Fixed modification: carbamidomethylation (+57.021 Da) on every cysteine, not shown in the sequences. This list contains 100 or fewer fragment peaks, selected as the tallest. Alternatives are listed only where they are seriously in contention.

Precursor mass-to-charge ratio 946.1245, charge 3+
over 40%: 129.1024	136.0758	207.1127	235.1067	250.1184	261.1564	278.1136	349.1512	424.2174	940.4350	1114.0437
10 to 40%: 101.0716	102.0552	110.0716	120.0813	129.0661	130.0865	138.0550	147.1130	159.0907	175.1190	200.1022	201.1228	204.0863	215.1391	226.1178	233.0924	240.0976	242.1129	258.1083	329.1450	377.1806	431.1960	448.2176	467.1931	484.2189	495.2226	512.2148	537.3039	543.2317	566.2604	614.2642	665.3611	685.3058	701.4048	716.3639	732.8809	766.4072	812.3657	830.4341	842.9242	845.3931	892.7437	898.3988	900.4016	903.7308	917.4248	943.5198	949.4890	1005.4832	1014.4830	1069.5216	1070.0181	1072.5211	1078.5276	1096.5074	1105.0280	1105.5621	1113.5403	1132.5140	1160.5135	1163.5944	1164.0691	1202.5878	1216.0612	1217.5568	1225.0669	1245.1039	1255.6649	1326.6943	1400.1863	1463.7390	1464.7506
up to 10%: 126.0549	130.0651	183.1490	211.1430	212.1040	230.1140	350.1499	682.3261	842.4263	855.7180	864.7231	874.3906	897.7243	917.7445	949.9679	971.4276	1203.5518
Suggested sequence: AYNYVAQEVDGYHAFQTLTQIYNK
Assignment confidence: 99%
Precursor error: +0.4 ppm
Share of listed intensity explained: 50%
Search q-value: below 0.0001
Protein's organism: Mus musculus
Measured neutral mass: 2835.352 Da
Stretches of unproven order: A1-Y2, Q7-E8, V9-D10, G11-Y12, F15-L18
Ions assigned: 136.0758 -> immonium Y, 349.1512 -> b3+, 207.1127 -> a2+, 129.1024 -> y1-H2O+, 235.1067 -> b2+, 424.2174 -> y3+, 940.4350 -> p-NH3+++, 261.1564 -> y2+, 147.1130 -> y1+, 120.0813 -> immonium F, 377.1806 -> internal NYV, 484.2189 -> a4+, 512.2148 -> b4+, 1070.0181 -> y18-NH3++ iso1, 537.3039 -> y4+, 110.0716 -> immonium H, 1255.6649 -> y10+, 766.4072 -> y6+, 842.9242 -> y14++ iso1, 1326.6943 -> y11+, 130.0865 -> y1-NH3+, 1464.7506 -> y12+ iso1, 101.0716 -> immonium Q, 448.2176 -> internal NYVA, 1463.7390 -> y12+, 1069.5216 -> y18-NH3++, 1005.4832 -> y17-NH3++, 329.1450 -> internal AQE, 102.0552 -> immonium E, 665.3611 -> y5+, 949.4890 -> y16++, 1113.5403 -> y19++, 1105.0280 -> y19-NH3++, 842.4263 -> y14++, 682.3261 -> b6+

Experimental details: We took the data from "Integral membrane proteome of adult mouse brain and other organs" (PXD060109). Organism: Mus musculus. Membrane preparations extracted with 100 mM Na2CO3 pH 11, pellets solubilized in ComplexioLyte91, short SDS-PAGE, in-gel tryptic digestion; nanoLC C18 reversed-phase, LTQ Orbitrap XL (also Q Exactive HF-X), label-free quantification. Sample details: genotype: wild type; material: forebrain; extract: integral membrane fraction (carbonate-extracted); time: adult. The digestion used trypsin.